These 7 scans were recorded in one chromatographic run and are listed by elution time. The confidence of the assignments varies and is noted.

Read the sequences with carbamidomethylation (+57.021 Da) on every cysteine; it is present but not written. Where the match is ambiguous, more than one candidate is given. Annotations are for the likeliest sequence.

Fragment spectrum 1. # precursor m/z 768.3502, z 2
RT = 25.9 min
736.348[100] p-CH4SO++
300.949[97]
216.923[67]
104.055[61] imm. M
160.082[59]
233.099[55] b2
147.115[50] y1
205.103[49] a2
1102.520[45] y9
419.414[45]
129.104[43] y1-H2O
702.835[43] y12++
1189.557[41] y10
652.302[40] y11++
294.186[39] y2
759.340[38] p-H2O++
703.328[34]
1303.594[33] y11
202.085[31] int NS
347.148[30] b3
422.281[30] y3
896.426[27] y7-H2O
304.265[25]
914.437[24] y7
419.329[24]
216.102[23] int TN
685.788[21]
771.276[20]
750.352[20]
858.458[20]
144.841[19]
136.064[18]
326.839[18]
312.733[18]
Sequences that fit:
1. MTNSSTEM(+15.99)TDKFK | firm, 99%
Calculated monoisotopic mass: 1534.6643 Da
Intensity explained: 61%

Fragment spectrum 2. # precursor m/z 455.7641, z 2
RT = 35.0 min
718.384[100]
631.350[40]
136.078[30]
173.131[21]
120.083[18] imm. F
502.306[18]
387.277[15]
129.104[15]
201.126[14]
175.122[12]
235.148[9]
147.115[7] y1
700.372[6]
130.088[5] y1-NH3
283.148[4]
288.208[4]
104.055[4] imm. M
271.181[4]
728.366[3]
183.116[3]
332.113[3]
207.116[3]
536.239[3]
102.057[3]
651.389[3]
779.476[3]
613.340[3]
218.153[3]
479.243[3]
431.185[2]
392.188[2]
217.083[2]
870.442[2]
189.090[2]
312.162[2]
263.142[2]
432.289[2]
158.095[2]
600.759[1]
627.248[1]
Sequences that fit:
1. KVFEM(+15.99)IK | tentative, 45%
2. something else | tentative, 55%

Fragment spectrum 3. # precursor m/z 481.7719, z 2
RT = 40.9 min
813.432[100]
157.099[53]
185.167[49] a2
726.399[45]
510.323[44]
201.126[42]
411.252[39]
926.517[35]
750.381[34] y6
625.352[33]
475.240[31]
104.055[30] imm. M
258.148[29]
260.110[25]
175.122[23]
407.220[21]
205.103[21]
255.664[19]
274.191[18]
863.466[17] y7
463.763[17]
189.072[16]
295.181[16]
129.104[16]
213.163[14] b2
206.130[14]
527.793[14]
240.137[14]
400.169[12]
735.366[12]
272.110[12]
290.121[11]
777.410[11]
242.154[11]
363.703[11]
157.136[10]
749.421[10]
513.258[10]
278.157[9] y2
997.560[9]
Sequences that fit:
1. VLEETLMK | good, 90%
Calculated monoisotopic mass: 961.5154 Da
Intensity explained: 16%

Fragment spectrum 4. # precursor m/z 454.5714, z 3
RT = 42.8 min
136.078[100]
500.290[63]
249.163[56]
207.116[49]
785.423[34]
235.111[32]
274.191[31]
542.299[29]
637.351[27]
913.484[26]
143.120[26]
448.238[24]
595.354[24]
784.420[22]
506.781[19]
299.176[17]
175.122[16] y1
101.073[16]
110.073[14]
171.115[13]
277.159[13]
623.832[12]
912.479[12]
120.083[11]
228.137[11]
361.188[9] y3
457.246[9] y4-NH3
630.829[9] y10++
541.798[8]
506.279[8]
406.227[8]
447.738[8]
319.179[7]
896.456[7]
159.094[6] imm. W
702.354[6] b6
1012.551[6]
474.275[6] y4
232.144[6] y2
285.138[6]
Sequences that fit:
1. TSDRLEWIEGR | good, 90%
Calculated monoisotopic mass: 1360.6735 Da
Intensity explained: 8%
Further peaks fit a co-eluting peptide: IYAVQFHPEVR/3 at m/z 453.59, with y2 274.191, b2 277.159, y4 500.290, y5 637.351, y6 784.420, y7 912.479

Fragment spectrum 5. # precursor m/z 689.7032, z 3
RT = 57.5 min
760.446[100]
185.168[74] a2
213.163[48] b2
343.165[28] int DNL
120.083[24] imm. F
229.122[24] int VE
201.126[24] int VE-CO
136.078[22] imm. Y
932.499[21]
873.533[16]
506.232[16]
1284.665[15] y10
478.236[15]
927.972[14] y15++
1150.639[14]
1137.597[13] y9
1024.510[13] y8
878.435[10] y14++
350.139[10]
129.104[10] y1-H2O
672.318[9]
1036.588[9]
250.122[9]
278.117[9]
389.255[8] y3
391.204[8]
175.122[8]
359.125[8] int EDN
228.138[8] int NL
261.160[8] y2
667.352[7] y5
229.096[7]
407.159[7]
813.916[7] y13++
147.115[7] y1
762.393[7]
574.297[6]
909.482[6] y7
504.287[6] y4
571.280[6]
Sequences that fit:
1. VLVEDNLFLDELYDKNK | firm, 99%
Calculated monoisotopic mass: 2066.0572 Da
Intensity explained: 58%

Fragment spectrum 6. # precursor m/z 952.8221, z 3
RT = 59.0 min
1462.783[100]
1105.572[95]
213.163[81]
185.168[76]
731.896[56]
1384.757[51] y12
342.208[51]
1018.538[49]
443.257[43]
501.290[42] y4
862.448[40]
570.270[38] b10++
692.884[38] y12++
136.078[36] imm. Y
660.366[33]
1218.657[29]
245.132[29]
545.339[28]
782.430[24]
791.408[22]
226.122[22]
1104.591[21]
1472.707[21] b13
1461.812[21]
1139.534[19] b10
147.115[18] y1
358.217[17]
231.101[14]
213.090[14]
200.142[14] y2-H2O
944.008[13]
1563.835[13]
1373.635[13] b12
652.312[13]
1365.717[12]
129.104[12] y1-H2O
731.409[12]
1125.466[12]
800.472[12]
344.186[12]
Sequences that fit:
1. AM(+15.99)LNHALENEYAVPQFNLNGLPWAK | tentative, 60%
2. something else | tentative, 40%

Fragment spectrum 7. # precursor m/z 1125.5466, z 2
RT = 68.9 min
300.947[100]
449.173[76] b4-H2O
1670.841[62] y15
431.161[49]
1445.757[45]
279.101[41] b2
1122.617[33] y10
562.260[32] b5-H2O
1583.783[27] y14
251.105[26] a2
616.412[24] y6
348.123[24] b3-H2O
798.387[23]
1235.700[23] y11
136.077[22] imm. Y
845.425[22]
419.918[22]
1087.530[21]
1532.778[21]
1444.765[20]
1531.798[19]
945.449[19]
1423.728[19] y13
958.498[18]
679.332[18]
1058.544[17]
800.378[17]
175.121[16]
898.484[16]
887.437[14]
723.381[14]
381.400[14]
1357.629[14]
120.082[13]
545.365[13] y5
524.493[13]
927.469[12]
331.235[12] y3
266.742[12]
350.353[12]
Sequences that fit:
1. DYSTISCGMIDDYLATLALK | good, 90%
Calculated monoisotopic mass: 2249.0596 Da
Intensity explained: 43%

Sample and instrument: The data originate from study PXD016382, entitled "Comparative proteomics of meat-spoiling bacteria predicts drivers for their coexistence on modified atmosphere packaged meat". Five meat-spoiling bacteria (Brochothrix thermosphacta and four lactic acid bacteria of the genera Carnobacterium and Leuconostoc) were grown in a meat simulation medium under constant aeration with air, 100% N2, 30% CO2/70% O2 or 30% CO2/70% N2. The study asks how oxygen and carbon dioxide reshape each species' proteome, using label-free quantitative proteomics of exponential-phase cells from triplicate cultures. Cells lysed in 8 M urea by bead beating, reduced (DTT), alkylated (chloroacetamide), trypsin digested, desalted; nanoLC C18 50 min gradient on Q Exactive HF-X, DDA, HCD, positive mode, label-free quantification. The sample: material: bacterial cells; medium: meat simulation medium; time: exponential growth phase. Proteolysis was carried out with trypsin. Which instrument and fragmentation? Q Exactive HF-X and HCD.